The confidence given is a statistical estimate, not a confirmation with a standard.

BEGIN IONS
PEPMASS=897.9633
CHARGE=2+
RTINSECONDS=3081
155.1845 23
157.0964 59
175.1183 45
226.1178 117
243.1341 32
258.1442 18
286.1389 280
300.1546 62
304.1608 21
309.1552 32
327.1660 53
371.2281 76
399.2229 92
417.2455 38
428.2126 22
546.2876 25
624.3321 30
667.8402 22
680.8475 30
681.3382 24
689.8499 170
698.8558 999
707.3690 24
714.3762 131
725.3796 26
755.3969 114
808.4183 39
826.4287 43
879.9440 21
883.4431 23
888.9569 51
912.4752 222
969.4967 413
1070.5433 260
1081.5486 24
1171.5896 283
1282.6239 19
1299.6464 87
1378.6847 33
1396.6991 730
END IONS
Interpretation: VGELPQTTGPTPAEIER, probability 0.99
Monoisotopic mass: 1793.9159 Da | Mass error: -2.2 ppm | Explained intensity: 98% | Cleavages seen: 13 of 16 | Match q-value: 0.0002 | Observed mass: 1793.912 Da
Marked peaks:
157.10: b(2)
175.12: y(1)
226.12: int PQ
243.13: int EL
258.14: a(3)
286.14: b(3)
300.15: int GEL
304.16: y(2)
309.16: int PQT-18
327.17: int PQT
371.23: a(4)
399.22: b(4)
417.25: y(3)
428.21: int PQTT
546.29: y(4)
624.33: b(6)
689.85: y(13)-18^2+
698.86: y(13)^2+
707.37: b(7)-18
714.38: y(6)
725.38: b(7)
755.40: y(14)^2+
808.42: b(8)-18
826.43: b(8)
883.44: b(9)
888.96: parent-18^2+
912.48: y(8)
969.50: y(9)
1070.54: y(10)
1081.55: b(11)
1171.59: y(11)
1282.62: y(12)-17
1299.65: y(12)
1378.68: b(14)
1396.70: y(13)

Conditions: Species in the dataset: Yarrowia lipolytica and Rhodotorula toruloides. Sample conditions: strain: IFO0880; material: cells; method: label-free data-dependent acquisition, Orbitrap Fusion Lumos. Enzymatic digestion was performed using trypsin. The experiment used HCD for fragmentation.